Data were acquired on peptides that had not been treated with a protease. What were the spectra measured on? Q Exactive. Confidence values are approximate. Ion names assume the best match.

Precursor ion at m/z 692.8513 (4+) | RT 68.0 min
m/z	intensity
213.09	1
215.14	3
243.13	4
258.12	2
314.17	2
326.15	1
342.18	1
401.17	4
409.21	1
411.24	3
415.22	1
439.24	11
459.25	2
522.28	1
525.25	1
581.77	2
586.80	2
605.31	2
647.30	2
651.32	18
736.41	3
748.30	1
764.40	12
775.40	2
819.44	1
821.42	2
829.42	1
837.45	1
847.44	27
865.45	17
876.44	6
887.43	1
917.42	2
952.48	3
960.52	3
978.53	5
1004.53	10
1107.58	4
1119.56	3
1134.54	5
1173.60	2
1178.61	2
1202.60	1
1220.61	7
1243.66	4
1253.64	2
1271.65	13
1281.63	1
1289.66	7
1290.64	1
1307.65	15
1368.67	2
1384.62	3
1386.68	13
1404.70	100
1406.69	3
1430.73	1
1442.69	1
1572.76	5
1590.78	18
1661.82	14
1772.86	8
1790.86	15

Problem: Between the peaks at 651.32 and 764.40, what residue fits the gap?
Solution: The spacing of 113.08 matches leucine or isoleucine (L/I), whose residue mass is 113.08.

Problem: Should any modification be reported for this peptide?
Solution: No.

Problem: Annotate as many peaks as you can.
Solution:
  647.30 y5
  775.40 y6 +K
  876.44 y7 +T
  1004.53 y8 +K
  1119.56 y9 +D
  1220.61 y10 +T
  1307.65 y11 +S
  1404.70 y12 +P
  1590.78 y13 +W
  1661.82 y14 +A
  1790.86 y15 +E
  952.48 y16 2+ +L
  326.15 b3 +PPM
  439.24 b4 +L
  651.32 b6 +PD
  764.40 b7 +L
  865.45 b8 +T
  978.53 b9 +L
  1107.58 b10 +E
  1178.61 b11 +A
  1202.60 y10-H2O
  1386.68 y12-H2O
  1572.76 y13-H2O
  1772.86 y15-H2O
  847.44 b8-H2O
  960.52 b9-H2O
  411.24 a4
  736.41 a7
  837.45 a8
  213.09 internal PD
  215.14 internal LT
  243.13 internal LE
  258.12 internal AW
  314.17 internal LEA
  342.18 internal PML
  401.17 internal PSTD
  415.22 internal TLEA

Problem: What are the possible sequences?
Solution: PPMLPDLTLEAWPSTDKTKREEVD (prob. 99%)

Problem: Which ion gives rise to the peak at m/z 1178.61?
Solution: m/z 1178.61 corresponds to b11, i.e. the first 11 residues (PPMLPDLTLEA), charge 1+.

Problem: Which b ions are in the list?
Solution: b3, b4, b6, b7, b8, b9, b10 and b11.